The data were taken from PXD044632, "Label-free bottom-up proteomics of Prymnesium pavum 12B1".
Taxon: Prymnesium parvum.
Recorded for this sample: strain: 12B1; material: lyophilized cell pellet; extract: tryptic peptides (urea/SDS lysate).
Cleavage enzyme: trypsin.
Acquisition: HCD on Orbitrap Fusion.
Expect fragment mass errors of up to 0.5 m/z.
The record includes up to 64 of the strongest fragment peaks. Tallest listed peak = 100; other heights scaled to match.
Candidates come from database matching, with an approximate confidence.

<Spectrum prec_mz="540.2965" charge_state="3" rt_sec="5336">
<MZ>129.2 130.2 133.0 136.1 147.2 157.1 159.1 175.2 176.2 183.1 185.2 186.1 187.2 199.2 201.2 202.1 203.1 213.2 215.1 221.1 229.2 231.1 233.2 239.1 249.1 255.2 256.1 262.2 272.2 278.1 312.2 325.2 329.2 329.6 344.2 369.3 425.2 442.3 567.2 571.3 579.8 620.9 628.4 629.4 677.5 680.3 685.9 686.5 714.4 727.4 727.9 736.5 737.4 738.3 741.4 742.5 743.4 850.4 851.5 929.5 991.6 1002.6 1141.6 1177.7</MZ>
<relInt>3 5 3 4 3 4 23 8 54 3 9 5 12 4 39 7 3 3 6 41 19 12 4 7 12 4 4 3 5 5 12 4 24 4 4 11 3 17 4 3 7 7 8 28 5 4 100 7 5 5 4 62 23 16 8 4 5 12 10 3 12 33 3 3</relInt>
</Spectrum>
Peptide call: FTIVRPYNWIGPR
Probability correct: 99%
Modified residues: none | Chemical formula: C78H115N21O17 | Error: -6.4 ppm | Bond coverage: 10 of 12 | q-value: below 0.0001 | Protein: NAD-dependent epimerase/dehydratase domain-containing protein (AB1Y20_002882, A0AB34J9V3) | Location: 191-203 | Protein's organism: Prymnesium parvum | Residues the ladder does not order: P6-N8
Annotated peaks: 685.9 y11(2+), 736.5 y12(2+), 221.1 a2, 1002.6 y8, 629.4 y10(2+), 329.2 y3, 159.1 immonium W, 442.3 y4, 249.1 b2, 231.1 b2-H2O, 991.6 b8, 312.2 y3-NH3, 628.4 y5, 175.2 y1, 579.8 y9(2+), 272.2 y2, 727.4 y12-H2O(2+), 136.1 immonium Y, 255.2 y2-NH3, 344.2 b3-H2O, 157.1 y1-H2O, 1141.6 y9-NH3, 1177.7 b9